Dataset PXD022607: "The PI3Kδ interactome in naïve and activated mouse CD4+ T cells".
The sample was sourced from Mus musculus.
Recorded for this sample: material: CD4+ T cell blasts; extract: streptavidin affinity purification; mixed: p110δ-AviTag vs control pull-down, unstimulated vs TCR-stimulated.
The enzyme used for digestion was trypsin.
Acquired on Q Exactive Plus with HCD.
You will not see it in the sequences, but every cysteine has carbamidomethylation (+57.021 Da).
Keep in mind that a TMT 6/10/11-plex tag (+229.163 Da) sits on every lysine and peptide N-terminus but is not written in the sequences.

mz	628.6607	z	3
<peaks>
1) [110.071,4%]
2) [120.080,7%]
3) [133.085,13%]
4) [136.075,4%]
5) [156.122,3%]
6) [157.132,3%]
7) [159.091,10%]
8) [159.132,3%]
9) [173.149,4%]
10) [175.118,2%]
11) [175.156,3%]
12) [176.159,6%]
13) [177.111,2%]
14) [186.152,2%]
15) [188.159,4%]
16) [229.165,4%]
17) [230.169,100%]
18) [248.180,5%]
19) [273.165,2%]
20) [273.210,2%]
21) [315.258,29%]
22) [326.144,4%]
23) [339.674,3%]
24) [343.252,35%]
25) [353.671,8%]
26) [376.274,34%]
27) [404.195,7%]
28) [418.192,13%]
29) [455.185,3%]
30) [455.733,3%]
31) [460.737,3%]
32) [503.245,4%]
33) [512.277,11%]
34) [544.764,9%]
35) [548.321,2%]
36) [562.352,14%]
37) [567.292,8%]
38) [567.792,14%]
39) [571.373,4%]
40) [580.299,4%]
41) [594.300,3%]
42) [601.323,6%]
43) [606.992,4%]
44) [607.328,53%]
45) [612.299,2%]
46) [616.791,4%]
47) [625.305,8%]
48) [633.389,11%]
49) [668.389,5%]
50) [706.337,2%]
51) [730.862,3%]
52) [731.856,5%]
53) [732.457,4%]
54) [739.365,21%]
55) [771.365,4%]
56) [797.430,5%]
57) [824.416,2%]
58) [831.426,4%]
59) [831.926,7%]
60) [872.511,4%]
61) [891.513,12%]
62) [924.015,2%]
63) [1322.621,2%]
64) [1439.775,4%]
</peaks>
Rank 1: LPGGNEIGM[+15.9949]VAWK with a calcium ion in place of two protons (+37.947 Da); the site is not settled (90%)
Source protein: Acetyl-CoA carboxylase 1 (Acaca, Q5SWU9) | Species: Mus musculus | Observed mass: 1882.960 Da
Annotation: [(376.274, "y1"), (562.352, "y2"), (633.389, "y3"), (732.457, "y4"), (771.365, "y12(2+)"), (343.252, "b1"), (668.389, "b5"), (1322.621, "b11"), (273.165, "y2-NH3(2+)"), (872.511, "y6-CH4SO"), (739.365, "y12-CH4SO(2+)"), (315.258, "a1"), (607.328, "prec-CH4SO(3+)"), (326.144, "int(PGGN)"), (159.091, "imm. W"), (230.169, "tag ion")]